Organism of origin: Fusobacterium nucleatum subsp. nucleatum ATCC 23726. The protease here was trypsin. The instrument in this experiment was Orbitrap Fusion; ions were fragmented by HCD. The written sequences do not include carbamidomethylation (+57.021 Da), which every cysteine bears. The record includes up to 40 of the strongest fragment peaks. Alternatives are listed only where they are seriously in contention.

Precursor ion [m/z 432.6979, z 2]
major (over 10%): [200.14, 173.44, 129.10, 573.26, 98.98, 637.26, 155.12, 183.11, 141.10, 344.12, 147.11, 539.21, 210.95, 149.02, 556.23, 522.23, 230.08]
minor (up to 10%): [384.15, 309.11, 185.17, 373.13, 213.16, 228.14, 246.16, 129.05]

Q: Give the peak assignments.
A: 147.11 -> y1 +K, 522.23 -> y4 +NNM(+15.99), 637.26 -> y5 +D, 228.14 -> b2 +NI, 129.10 -> y1-18, 573.26 -> y5-64, 200.14 -> a2, 344.12 -> internal-DNN

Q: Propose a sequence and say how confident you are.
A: NIDNNM(+15.99)K, good

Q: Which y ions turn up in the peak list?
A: y1, y4 and y5.